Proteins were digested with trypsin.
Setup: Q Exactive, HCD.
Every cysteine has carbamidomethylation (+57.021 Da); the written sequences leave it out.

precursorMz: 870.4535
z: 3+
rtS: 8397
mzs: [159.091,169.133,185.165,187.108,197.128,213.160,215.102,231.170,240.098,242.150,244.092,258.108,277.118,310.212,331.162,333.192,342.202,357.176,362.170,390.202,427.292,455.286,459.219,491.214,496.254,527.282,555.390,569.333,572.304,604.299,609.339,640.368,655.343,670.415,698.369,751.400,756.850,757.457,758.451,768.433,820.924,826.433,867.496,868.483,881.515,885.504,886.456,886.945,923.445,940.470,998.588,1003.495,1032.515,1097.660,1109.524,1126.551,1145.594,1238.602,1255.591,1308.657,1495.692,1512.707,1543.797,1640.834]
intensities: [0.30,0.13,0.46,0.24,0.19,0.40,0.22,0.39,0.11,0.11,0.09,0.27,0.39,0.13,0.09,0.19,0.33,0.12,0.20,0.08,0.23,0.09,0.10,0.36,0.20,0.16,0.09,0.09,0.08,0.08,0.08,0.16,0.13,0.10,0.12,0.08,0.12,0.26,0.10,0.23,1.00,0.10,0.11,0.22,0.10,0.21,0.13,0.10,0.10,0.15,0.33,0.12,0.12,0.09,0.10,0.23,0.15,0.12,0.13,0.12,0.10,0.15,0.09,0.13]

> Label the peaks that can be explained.
159.091 = imm W | 169.133 = int(PV-CO) | 185.165 = a(2) | 197.128 = int(PV) | 213.160 = b(2) | 231.170 = y(2) | 240.098 = int(EQ-H2O) | 242.150 = int(LQ) | 244.092 = int(NE) | 258.108 = int(EQ) | 310.212 = int(PVL) | 331.162 = int(SDK) | 342.202 = b(3) | 357.176 = int(ELN) | 427.292 = y(4) | 455.286 = b(4) | 459.219 = int(QSDK) | 555.390 = y(5) | 569.333 = b(5) | 670.415 = y(6) | 698.369 = b(6) | 757.457 = y(7) | 826.433 = b(7) | 867.496 = y(8)-H2O | 868.483 = y(8)-NH3 | 885.504 = y(8) | 923.445 = b(8)-NH3 | 940.470 = b(8) | 998.588 = y(9) | 1097.660 = y(10) | 1109.524 = b(9)-NH3 | 1126.551 = b(9) | 1255.591 = b(10) | 1495.692 = b(12)-NH3 | 1512.707 = b(12)

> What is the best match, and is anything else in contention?
#1 VIELNEQNWEQEVLQSDKPVLV (confidence 99%)

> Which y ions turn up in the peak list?
y2, y4, y5, y6, y7, y8, y9 and y10.

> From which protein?
Thioredoxin (trxA1, O67747), residues 5 to 26.

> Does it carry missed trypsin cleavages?
Missed sites: 0.

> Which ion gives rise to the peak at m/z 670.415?
What appears at m/z 670.415 is y(6), namely the last 6 residues (DKPVLV), charge 1+.